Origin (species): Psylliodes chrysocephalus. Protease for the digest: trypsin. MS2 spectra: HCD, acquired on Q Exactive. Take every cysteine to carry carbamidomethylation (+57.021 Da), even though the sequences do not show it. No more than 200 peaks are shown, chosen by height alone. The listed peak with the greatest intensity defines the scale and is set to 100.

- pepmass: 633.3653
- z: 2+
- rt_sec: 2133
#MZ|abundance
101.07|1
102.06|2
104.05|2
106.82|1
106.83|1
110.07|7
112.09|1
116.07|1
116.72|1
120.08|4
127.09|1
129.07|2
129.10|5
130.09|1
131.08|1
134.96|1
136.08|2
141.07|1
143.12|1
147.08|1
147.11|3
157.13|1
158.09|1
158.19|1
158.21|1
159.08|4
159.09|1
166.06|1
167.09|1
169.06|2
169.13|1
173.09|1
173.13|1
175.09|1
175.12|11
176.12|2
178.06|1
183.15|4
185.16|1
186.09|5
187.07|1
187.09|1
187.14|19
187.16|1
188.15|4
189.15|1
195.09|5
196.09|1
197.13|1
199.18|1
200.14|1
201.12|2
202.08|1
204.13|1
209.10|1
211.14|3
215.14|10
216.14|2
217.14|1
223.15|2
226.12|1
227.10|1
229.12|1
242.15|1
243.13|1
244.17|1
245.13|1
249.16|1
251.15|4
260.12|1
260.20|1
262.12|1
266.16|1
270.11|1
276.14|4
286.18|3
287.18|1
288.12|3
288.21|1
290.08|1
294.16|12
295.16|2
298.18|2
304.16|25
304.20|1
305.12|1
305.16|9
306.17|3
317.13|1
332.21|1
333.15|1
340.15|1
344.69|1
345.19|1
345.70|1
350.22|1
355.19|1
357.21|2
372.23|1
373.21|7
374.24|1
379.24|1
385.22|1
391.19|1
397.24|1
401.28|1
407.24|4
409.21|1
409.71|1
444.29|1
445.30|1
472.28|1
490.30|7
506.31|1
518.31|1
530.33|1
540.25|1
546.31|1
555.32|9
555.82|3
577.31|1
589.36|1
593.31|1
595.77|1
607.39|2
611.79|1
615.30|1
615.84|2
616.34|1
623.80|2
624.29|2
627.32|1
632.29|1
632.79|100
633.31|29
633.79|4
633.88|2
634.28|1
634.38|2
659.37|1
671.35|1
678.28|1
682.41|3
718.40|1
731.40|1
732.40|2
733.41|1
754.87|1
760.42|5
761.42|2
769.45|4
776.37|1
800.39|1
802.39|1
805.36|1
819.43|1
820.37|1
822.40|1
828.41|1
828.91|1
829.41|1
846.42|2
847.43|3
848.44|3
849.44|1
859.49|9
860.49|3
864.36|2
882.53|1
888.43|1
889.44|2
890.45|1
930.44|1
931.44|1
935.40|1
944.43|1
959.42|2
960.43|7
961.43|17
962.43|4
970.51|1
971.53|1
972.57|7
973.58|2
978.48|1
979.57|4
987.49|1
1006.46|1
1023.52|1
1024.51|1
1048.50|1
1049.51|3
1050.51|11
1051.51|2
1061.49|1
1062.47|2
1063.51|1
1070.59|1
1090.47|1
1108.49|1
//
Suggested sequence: GVHLVTEEILR [99%]
Mods: none | Calculated monoisotopic mass: 1264.7139 Da | Precursor error: +1.7 ppm | Intensity explained: 20% | Cleavages seen: 9 of 10 | Source protein: Uncharacterized protein (PSYICH_LOCUS1992, A0A9P0CG92) | Position in protein: 27-37 | Protein's organism: Psylliodes chrysocephalus
Labelled peaks: imm E = 102.06 | imm H = 110.07 | imm R-NH3 = 112.09 | a2 = 129.10 | y1-NH3 = 158.09 | y1 = 175.12 | y1 M+1 = 176.12 | a3 = 266.16 | b3-H2O = 276.14 | y2 = 288.21 | b3 = 294.16 | b3 M+1 = 295.16 | internal-VHL = 350.22 | a4 = 379.24 | y3 = 401.28 | b4 = 407.24 | b5 = 506.31 | y4 = 530.33 | b10 2+ = 546.31 | y9 2+ = 555.32 | y9 2+ M+1 = 555.82 | y5 = 659.37 | b7-H2O = 718.40 | y6 = 760.42 | y6 M+1 = 761.42 | b8-H2O = 847.43 | b8-H2O M+1 = 848.44 | y7 = 859.49 | y7 M+1 = 860.49 | y8 = 972.57 | y8 M+1 = 973.58